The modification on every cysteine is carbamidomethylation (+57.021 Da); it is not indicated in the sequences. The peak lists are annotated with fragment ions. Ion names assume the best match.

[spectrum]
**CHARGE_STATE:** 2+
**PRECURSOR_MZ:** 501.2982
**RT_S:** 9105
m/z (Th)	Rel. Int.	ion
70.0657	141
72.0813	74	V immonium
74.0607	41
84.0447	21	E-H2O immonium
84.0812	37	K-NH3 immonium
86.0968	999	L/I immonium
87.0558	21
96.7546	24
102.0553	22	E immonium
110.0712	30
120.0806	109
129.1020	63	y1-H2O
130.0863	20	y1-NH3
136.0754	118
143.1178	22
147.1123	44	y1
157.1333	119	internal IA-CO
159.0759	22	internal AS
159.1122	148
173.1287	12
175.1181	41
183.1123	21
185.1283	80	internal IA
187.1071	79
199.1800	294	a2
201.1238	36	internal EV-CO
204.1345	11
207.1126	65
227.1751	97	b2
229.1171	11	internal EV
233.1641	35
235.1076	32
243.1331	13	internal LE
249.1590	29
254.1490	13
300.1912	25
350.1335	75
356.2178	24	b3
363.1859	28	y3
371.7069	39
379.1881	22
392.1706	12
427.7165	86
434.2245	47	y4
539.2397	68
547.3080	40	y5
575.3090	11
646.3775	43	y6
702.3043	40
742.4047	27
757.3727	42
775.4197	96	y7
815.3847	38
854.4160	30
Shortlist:
#1 LLEVIASEK, probability 0.99
PTMs: none; Formula: C45H80N10O15; Calculated monoisotopic mass: 1000.5805 Da; Error: +1.4 ppm; Share of listed intensity explained: 60%; Bonds covered: 6 of 8; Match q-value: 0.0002; Protein: Alpha-actinin (TRIADDRAFT_37811, B3S0V2); Residues: 66-74; Stretches of unproven order: S7-E8

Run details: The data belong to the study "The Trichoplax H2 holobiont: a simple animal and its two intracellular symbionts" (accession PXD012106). The material is from Trichoplax sp. H2. Sample details: material: whole animals. Digestion was done with trypsin. Spectra from Q Exactive, fragmentation method HCD.